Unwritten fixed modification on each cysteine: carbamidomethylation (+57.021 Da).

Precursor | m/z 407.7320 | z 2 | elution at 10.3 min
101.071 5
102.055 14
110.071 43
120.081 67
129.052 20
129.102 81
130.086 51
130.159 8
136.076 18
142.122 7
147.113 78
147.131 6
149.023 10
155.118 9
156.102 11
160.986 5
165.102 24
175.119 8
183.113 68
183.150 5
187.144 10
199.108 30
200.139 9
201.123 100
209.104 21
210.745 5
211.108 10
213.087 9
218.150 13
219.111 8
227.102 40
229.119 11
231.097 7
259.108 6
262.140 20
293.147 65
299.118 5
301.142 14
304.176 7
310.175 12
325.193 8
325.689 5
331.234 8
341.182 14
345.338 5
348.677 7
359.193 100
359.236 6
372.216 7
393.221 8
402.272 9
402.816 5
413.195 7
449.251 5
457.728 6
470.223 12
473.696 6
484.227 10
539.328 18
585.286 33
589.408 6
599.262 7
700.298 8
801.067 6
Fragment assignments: {"y1": 147.113, "y2": 218.150, "y3": 331.234, "y4": 402.272, "y5": 539.328, "b3": 413.195, "b4": 484.227, "y1-H2O": 129.102, "y1-NH3": 130.086, "y2-H2O": 200.139, "y2-NH3": 201.123, "y6-NH3^2": 325.689, "b2-NH3": 259.108, "imm. Q": 101.071, "imm. H": 110.071, "imm. F": 120.081}
Top hit: FQHAIAK
Posterior probability: 0.98
Calculated monoisotopic mass: 813.4497 Da; Precursor error: -0.3 ppm; Intensity explained: 41%; Cleavages seen: 5 of 6; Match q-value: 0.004; Taxon: Salmo salar; Precursor neutral mass: 813.449 Da

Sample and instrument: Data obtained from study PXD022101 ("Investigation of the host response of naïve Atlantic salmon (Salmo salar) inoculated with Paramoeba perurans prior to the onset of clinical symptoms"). Organism(s): Salmo salar. Enzyme: trypsin. Fragment spectra were generated by HCD and measured on Q Exactive.